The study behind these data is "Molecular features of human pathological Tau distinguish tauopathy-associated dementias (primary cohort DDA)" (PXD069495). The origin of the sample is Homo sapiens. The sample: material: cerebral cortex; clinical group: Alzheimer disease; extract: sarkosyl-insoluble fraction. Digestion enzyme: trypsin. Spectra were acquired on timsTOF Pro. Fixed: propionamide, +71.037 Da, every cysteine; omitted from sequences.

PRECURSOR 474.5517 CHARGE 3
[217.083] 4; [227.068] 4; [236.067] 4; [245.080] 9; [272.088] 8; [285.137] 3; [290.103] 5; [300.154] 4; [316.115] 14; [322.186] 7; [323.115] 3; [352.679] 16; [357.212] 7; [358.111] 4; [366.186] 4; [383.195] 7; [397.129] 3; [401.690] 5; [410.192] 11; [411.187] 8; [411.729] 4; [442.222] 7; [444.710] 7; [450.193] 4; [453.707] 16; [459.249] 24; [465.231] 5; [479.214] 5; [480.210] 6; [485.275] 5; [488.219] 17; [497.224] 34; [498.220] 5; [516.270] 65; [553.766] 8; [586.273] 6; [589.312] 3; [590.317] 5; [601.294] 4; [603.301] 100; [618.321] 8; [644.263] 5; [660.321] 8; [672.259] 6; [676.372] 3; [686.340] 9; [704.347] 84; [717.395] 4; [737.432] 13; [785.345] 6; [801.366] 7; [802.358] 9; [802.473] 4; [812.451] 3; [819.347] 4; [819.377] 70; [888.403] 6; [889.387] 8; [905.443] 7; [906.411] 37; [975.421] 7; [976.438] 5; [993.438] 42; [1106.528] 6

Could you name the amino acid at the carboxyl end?
Arginine, written R.

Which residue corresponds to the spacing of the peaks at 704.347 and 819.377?
The gap comes to 115.030. The residue that fits is aspartate (D), residue mass 115.027.

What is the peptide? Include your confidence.
EDALSSDTSGHFR
ID confidence: 99%
Other candidates: none close

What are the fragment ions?
m/z 217.08: a2
m/z 227.07: b2-H2O
m/z 245.08: b2
m/z 285.14: int HF
m/z 300.15: int DAL
m/z 316.12: b3
m/z 322.19: y2
m/z 352.68: y6++
m/z 410.19: y7++
m/z 411.19: b4-H2O
m/z 442.22: y3-NH3
m/z 453.71: y8++
m/z 459.25: y3
m/z 488.22: y9-H2O++
m/z 497.22: y9++
m/z 498.22: b5-H2O
m/z 516.27: y4
m/z 553.77: y10++
m/z 586.27: y5-NH3
m/z 603.30: y5
m/z 686.34: y6-H2O
m/z 704.35: y6
m/z 801.37: y7-H2O
m/z 802.36: y7-NH3
m/z 819.35: b8
m/z 819.38: y7
m/z 888.40: y8-H2O
m/z 889.39: y8-NH3
m/z 906.41: y8
m/z 993.44: y9
m/z 1106.53: y10